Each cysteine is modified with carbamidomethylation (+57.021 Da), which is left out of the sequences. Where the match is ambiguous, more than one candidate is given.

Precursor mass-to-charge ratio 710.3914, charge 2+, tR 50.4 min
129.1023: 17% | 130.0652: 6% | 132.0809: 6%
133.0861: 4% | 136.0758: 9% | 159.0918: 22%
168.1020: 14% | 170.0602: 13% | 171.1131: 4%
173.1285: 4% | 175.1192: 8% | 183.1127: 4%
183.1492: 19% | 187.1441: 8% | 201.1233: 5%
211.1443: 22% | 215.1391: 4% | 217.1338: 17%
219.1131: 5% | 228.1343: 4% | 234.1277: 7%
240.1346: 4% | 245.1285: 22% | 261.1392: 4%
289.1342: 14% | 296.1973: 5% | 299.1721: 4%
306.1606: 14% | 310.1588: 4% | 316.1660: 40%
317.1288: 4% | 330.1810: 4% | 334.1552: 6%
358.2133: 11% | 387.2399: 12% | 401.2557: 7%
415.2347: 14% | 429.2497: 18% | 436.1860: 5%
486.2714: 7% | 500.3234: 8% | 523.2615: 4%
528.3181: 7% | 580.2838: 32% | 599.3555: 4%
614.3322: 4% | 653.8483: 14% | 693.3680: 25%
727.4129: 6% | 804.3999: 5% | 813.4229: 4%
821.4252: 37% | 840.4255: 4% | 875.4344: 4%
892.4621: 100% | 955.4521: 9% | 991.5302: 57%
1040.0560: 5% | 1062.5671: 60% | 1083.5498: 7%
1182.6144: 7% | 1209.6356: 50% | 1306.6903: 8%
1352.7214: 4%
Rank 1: LPFAVAQIGNSFR
Estimated probability: 0.99
Modifications: none
Chemical formula: C66H102N18O17
Precursor error: +0.9 ppm
Matched intensity: 72%
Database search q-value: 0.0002
Protein: Glycine--tRNA ligase (GlyRS, Q9VUK8)
Species: Drosophila melanogaster
Residues whose order the peaks leave open: N10-F12
Fragment annotation: 171.1131 is internal AV, 175.1192 is y1, 183.1492 is a2, 211.1443 is b2, 217.1338 is internal PF-CO, 219.1131 is internal FA, 245.1285 is internal PF, 299.1721 is internal VAQ, 316.1660 is internal PFA, 358.2133 is b3, 401.2557 is a4, 415.2347 is internal PFAV, 429.2497 is b4, 486.2714 is internal PFAVA, 500.3234 is a5, 523.2615 is y4, 528.3181 is b5, 580.2838 is y5, 599.3555 is b6, 614.3322 is internal PFAVAQ, 653.8483 is y12²⁺, 693.3680 is y6, 727.4129 is b7, 804.3999 is y7-NH3, 821.4252 is y7, 875.4344 is y8-NH3, 892.4621 is y8, 991.5302 is y9, 1062.5671 is y10, 1209.6356 is y11, 1306.6903 is y12
Another precursor seems to contribute: WFVTILNQKQVQAVVKDYKLCEK, 4+, precursor 710.14. Ions: 334.1552 is b2, 436.1860 is y3, 840.4255 is y6, 955.4521 is y7, 1083.5498 is y8, 1182.6144 is y9, 1352.7214 is y11

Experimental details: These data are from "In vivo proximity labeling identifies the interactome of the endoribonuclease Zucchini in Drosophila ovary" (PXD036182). Sample species: Drosophila melanogaster. The sample: material: ovary; extract: streptavidin-enriched biotinylated peptides. Enzyme used for proteolysis: trypsin. Instrument: Orbitrap Eclipse (fragmentation by HCD).